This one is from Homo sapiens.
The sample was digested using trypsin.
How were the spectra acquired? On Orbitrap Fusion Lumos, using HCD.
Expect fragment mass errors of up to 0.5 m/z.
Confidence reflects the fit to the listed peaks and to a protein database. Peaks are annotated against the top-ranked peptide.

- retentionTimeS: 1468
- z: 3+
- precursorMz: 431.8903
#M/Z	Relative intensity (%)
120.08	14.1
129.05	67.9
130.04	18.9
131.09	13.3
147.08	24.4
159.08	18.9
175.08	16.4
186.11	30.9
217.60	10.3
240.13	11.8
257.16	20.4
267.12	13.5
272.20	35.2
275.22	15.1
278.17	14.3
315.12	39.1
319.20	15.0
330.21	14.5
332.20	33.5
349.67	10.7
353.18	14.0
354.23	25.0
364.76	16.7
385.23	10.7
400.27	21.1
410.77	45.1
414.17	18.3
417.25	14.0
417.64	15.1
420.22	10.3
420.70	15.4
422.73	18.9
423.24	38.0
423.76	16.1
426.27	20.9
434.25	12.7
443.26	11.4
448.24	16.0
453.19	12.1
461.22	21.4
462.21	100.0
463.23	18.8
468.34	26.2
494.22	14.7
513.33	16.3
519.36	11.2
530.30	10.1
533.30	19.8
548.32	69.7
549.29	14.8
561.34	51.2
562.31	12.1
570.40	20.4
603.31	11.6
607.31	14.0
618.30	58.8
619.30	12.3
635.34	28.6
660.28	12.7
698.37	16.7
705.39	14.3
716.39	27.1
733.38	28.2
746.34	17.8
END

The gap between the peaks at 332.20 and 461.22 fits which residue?
Taking the difference yields 129.02, in agreement with glutamate (E), residue mass 129.04.

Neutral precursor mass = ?
First m/z − 1.00728, then × 3: 1292.649 Da.

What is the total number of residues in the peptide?
Peptide length = 11 residues.

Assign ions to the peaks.
y1 +K	147.08
y2 +K	275.22
y3 +G	332.20
y4 +E	461.22
y5 +S	548.32
y7 +GQ	733.38
b1 +[+43.0058]-D	159.08
b2 +R	315.12
b3 +F	462.21
b4 +V	561.34
b5 +G	618.30
b6 +Q	746.34
y1-18	129.05
y2-18	257.16
y4-18	443.26
a3	434.25
a4	533.30
immonium F	120.08
b3 iso1	463.23
y5 iso1	549.29
b4 iso1	562.31
b5 iso1	619.30

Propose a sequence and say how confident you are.
[+43.0058]-DRFVGQSEGKK
Confidence in the match: very likely, 85%

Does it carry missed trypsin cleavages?
missed=2; after R2 and K10.

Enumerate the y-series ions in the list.
y1, y2, y3, y4, y5 and y7.

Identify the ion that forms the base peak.
m/z 462.21: b3, the first 3 residues (DRF), charge 1+.